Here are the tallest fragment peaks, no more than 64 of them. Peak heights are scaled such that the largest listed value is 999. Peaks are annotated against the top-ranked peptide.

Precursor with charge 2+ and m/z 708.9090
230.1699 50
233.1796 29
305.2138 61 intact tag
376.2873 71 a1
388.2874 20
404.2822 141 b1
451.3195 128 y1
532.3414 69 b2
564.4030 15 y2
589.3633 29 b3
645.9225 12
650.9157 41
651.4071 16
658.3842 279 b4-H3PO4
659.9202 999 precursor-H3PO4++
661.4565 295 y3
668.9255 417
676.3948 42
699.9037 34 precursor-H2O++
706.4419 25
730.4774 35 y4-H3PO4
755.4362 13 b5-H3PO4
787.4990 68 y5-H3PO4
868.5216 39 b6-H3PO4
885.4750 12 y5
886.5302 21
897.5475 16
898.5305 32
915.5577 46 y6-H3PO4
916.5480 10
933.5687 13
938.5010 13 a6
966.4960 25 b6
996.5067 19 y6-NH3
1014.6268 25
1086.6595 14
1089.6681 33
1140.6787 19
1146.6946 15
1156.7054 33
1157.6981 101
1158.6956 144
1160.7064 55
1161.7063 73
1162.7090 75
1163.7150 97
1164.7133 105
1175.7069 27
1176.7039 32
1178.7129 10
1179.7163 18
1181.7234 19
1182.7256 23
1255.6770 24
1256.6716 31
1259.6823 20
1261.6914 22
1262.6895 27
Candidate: [TMTpro]-VQGS[Phospho]PLK[TMTpro] (almost certain)
Chemical formula: C48[13C]14H108N11[15N]4O19P | Calculated mass: 1415.8035 Da | Error: -0.0 ppm | Explained intensity: 57% | Backbone bonds with an ion: 6 of 6 | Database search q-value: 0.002 | Precursor neutral mass: 1415.803 Da

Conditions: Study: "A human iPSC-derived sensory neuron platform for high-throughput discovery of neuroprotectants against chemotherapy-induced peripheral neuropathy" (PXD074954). Sample from Homo sapiens. The study builds a human iPSC-derived sensory neuron model of paclitaxel-induced axon degeneration and screens kinase inhibitors for neuroprotection, identifying STE20 kinases (MAP4K4, MINK1, TNIK) as targets. This dataset holds the 24 high-pH reversed-phase fractions of one TMTpro 18plex phosphoproteome multiplex, in which the compared conditions are mixed within each run. Conditions of this sample: run type: fraction series; extract: Fe-NTA phosphopeptide enrichment; fraction: 3. Digestion enzyme: trypsin. Data were collected with HCD fragmentation on Orbitrap Ascend.